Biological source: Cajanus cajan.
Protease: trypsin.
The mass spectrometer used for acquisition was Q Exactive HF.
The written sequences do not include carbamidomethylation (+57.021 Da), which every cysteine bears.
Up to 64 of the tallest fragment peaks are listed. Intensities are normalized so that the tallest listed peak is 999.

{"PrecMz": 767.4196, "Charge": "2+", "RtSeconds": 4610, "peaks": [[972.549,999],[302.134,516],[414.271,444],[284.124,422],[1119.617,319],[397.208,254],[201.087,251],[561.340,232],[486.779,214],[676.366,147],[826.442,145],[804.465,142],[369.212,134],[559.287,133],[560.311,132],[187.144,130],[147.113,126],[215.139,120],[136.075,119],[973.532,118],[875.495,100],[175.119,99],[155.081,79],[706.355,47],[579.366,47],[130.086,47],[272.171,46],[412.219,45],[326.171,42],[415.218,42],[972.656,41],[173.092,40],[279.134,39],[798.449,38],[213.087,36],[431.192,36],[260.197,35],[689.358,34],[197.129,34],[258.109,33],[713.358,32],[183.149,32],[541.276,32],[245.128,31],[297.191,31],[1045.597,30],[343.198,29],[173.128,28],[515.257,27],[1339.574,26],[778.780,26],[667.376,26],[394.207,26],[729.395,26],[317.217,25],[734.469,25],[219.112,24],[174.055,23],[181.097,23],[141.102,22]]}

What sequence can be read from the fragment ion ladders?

The neutral mass is 1532.825 Da for the 2+ precursor at m/z 767.4196.

y series (read from the C-terminus; start 19.018, water plus a proton):
y1 147.113: +128.095 = K
y2 260.197: +113.084 = L/I
y3 317.217: +57.020 = G
y4 414.271: +97.054 = P
y5 561.340: +147.069 = F
y6 676.366: +115.026 = D
y7 804.465: +128.099 = K
y8 875.495: +71.030 = A
y9 972.549: +97.054 = P
y10 1119.617: +147.068 = F
Final y -> MH+: 414.21 = a gap (residues unknown)

Take a proton (1.007) as the start and read the b series from the N-terminus:
b2 201.087: +200.080 = tentatively A + E, order unknown
b3 302.134: +101.047 = T
b4 415.218: +113.084 = L/I

Putting the steps together: {200.080}TLFPAKDFPGLK. This is not a full sequence. Mass does not tell L from I, so L stands for either.

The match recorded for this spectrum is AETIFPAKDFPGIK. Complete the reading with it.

The gap of 200.080 is AE, calculated 200.080.
Its calculated mass is 1532.824 Da, and the precursor gives 1532.825.

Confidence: secure, 99%
Labelled peaks: 972.55 = y9 | 302.13 = b3 | 414.27 = y4 | 284.12 = b3-H2O | 1119.62 = y10 | 397.21 = b4-H2O | 201.09 = b2 | 561.34 = y5 | 486.78 = y9^2 | 676.37 = y6 | 804.47 = y7 | 559.29 = internal PAKDF | 560.31 = y10^2 | 187.14 = internal TI-CO | 147.11 = y1 | 215.14 = internal TI | 875.50 = y8 | 155.08 = internal PG | 130.09 = y1-NH3 | 412.22 = internal PAKD | 415.22 = b4 | 173.09 = a2 | 260.20 = y2 | 197.13 = internal TI-H2O | 245.13 = internal FP | 297.19 = internal PAK | 667.38 = y12^2 | 317.22 = y3